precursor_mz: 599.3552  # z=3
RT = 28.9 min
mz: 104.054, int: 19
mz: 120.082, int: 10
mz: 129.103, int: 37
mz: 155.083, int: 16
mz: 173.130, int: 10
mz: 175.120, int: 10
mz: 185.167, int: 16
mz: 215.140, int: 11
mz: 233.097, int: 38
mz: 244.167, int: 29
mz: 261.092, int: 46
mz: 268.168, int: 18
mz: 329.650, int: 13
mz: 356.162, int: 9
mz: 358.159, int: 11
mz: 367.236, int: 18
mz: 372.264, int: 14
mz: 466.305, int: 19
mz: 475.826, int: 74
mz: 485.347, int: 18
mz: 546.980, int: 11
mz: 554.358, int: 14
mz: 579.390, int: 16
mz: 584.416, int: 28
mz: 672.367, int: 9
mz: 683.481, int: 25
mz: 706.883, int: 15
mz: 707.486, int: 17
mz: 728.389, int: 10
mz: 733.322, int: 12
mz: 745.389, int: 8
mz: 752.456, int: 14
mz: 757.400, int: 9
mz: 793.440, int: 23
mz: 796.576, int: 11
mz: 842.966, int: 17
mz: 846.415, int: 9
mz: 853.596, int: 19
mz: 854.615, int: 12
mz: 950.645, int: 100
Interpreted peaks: 244.167: y2+ +PK, 372.264: y3+ +K, 485.347: y4+ +I, 584.416: y5+ +V, 683.481: y6+ +V, 796.576: y7+ +L, 853.596: y8+ +G, 950.645: y9+ +P, 475.826: y9++, 261.092: b2+ +ME, 733.322: b7+, 846.415: b8+ +I, 129.103: y1-H2O+, 233.097: a2+, 155.083: internal PG, 268.168: internal GIP, 367.236: internal PGLV, 466.305: internal PGLVV, 579.390: internal PGLVVI, 104.054: imm. M
Best hit: MEVSQTGIPGLVVIKPK
P(correct): 0.99
Monoisotopic mass: 1795.0277 Da; Precursor mass error: +8.9 ppm; Intensity explained: 70%; Bonds covered: 10 of 16; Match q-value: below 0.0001

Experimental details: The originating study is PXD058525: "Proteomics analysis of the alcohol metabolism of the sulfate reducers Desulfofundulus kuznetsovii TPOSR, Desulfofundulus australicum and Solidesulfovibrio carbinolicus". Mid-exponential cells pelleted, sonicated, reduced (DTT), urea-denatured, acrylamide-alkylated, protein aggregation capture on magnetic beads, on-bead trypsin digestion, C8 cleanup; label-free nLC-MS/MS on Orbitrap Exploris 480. Recorded for this sample: material: cells; genotype: wild type; treatment: electron donor: ethanol; dose: 20 mM; medium: sulfate basal medium with cobalt and vitamin B12; time: mid-exponential phase. The proteins underwent trypsin digestion. Fragmentation by HCD; spectra measured on Orbitrap Exploris 480.